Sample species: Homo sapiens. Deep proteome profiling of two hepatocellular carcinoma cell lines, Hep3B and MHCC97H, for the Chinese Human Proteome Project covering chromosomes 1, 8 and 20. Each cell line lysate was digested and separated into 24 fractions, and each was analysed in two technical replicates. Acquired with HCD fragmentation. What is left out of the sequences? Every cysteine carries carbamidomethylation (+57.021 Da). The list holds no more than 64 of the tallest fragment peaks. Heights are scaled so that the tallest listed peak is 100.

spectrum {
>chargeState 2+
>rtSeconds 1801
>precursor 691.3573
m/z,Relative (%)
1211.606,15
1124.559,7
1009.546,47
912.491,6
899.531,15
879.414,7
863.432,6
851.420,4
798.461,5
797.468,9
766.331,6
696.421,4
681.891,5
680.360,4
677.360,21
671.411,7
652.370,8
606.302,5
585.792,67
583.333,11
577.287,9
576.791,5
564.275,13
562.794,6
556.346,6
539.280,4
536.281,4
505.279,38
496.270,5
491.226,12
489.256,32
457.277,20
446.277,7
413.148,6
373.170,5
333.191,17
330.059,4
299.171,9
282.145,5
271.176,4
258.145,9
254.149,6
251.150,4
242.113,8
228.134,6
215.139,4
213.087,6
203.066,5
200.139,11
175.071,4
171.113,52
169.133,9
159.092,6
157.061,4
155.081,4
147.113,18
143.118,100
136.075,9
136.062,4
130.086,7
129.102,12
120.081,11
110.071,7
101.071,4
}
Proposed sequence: GISDPDTLHIWK
ID confidence: 0.99
Modified residues: none; Intensity explained: 58%; Taxon: Homo sapiens; Measured neutral mass: 1380.700 Da
Annotated peaks:
110.071  imm H
129.102  y1-H2O
130.086  y1-NH3
143.118  a2
147.113  y1
159.092  imm W
171.113  b2
175.071  int SD-CO
203.066  int SD
213.087  int DP
215.139  int TL
251.150  int LH
258.145  b3
333.191  y2
373.170  b4
446.277  y3
496.270  y8-H2O 2+
505.279  y8 2+
562.794  y9 2+
564.275  int PDTLH
583.333  y4
606.302  y10 2+
677.360  int PDTLHI
696.421  y5
797.468  y6
912.491  y7
1009.546  y8
1124.559  y9
1211.606  y10